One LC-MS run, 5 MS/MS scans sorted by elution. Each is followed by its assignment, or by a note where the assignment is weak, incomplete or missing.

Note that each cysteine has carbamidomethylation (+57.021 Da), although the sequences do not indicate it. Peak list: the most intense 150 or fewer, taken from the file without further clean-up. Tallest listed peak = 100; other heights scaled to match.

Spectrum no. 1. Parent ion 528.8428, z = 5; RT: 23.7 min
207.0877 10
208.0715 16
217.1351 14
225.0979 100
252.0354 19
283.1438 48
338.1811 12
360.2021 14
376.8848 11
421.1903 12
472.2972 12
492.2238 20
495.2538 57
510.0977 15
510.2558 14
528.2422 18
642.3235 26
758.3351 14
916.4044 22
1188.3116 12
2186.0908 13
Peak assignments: 421.1903 y4, 492.2238 y5 +A, 758.3351 y7 +EH, 225.0979 b2 +SH, 338.1811 b3 +I, 207.0877 b2-H2O
Candidate peptides:
- SHIQSFHEEQRPFVCEHAGCGK [0.60]

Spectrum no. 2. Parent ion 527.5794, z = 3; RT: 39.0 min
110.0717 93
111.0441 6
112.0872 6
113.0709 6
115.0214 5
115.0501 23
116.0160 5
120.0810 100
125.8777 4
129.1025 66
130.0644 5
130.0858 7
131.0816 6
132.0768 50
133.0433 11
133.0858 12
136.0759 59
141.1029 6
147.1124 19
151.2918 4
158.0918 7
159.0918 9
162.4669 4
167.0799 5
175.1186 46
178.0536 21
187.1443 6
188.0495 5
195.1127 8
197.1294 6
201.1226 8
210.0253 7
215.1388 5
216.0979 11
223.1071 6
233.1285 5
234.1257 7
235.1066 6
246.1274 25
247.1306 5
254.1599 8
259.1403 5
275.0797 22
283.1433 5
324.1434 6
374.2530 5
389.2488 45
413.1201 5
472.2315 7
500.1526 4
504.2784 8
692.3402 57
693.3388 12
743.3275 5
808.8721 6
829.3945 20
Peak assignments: none made
Candidate peptides: none found

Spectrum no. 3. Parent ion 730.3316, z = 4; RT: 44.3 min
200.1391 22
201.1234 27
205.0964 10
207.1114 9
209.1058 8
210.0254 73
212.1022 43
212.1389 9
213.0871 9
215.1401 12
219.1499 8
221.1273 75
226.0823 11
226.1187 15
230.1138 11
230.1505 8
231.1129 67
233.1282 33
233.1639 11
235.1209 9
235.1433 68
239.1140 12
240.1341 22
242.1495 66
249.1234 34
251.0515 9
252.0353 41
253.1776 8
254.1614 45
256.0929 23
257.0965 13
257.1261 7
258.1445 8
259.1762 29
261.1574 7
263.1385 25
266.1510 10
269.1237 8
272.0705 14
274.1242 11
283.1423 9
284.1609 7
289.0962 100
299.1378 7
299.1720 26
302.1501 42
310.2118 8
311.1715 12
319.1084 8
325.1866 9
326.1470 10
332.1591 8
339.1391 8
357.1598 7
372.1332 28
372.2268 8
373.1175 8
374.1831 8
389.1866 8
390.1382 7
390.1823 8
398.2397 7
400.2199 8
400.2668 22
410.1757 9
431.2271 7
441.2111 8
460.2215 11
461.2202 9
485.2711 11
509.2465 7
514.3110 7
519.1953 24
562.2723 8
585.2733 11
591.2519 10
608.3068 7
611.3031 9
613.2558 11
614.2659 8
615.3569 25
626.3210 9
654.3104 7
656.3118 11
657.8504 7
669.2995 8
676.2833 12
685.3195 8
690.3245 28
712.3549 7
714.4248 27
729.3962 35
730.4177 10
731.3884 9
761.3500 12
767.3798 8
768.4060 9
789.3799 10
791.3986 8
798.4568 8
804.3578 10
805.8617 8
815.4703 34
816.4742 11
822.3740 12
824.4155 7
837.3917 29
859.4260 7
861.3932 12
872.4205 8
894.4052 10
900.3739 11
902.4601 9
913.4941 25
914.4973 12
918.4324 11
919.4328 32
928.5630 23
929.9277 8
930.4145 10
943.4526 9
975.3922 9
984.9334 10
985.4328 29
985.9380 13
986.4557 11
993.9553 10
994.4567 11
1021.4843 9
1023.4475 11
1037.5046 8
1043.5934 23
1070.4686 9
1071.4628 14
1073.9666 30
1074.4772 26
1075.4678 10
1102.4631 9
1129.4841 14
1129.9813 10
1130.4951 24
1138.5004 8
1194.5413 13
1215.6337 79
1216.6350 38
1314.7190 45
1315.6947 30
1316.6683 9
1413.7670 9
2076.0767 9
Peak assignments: none made
Candidate peptides: no reliable match

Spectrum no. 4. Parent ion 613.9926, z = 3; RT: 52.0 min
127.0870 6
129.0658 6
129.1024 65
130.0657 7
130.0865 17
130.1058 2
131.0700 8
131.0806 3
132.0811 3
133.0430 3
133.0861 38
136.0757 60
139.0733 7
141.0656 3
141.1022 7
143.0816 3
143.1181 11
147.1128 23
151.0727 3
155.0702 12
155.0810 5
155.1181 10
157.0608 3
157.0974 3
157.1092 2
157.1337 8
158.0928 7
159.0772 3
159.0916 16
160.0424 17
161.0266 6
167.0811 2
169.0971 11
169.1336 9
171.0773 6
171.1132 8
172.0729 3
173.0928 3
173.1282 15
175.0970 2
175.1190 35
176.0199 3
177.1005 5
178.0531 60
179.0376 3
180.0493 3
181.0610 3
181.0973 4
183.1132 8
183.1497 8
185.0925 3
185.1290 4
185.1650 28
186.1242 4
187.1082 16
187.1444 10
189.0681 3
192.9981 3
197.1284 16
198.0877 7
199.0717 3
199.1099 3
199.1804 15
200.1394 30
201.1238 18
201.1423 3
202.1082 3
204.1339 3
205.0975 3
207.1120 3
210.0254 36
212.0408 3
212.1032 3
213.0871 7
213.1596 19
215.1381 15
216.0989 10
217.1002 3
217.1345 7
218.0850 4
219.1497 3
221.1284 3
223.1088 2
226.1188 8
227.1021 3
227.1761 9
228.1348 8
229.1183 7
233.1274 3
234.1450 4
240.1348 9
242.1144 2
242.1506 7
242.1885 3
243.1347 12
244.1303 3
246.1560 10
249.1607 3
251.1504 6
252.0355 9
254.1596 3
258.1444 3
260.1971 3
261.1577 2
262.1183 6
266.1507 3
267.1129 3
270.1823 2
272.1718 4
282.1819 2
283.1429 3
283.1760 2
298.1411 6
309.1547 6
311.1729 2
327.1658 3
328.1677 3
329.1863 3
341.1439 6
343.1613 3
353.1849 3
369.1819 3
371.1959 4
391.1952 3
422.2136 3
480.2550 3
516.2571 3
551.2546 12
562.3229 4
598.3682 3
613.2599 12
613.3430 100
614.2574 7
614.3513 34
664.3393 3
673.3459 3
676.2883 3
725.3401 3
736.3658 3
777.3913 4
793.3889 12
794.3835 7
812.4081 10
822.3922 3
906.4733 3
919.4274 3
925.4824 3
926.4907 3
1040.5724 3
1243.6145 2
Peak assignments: none made
Candidate peptides: not identified

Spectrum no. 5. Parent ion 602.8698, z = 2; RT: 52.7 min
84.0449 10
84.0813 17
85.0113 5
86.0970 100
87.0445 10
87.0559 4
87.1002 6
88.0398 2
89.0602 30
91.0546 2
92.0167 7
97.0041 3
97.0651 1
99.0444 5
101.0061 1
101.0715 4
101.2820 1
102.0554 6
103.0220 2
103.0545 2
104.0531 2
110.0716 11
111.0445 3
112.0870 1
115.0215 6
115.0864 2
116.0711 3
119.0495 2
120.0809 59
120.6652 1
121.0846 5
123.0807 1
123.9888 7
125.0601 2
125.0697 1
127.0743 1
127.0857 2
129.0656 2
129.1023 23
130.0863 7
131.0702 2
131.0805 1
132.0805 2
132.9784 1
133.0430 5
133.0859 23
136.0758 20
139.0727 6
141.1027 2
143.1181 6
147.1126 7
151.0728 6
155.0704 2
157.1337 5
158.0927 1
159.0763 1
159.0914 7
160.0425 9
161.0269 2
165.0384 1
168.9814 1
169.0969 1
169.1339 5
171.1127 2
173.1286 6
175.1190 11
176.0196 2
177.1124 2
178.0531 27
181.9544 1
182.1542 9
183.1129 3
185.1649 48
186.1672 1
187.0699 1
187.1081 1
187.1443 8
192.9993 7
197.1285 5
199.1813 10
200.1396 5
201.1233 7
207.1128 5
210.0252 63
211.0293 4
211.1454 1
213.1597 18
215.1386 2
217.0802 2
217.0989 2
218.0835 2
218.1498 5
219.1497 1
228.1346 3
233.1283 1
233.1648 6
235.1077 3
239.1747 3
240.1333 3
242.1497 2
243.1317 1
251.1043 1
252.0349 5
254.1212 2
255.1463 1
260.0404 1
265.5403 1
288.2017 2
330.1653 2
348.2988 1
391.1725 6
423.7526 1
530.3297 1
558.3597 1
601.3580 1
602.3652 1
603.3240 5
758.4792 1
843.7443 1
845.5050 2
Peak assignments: 147.1126 y1 +K, 218.1498 y2 +A, 558.3597 y5 +NLI, 758.4792 y7 +SL, 845.5050 y8 +S, 213.1597 b2 +VL, 129.1023 y1-H2O, 130.0863 y1-NH3, 200.1396 y2-H2O, 201.1233 y2-NH3, 185.1649 a2, 84.0813 Imm-K-NH3, 86.0970 Imm-L/I, 87.0559 Imm-N, 120.0809 Imm-F, 87.1002 Imm-L/I isotope, 121.0846 Imm-F isotope, 186.1672 a2 isotope
Candidate peptides:
- VLFSSLNLIAK [0.70]

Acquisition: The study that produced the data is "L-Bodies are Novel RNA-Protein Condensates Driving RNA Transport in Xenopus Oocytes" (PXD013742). Organism of origin: Xenopus laevis. The study isolates L-bodies, RNA-protein condensates involved in RNA localization in Xenopus oocytes, and characterizes their proteome. Cross-linked stage II oocyte lysate was separated by size-exclusion chromatography, and void-volume fraction pools were immunoprecipitated with antibodies against an hnRNP protein or Staufen, or with control IgG, for LC-MS/MS. Sample details: material: oocyte lysate, cross-linked, size-exclusion void-volume fractions; time: stage II oocyte. Proteolysis: trypsin. These spectra were measured on Q Exactive.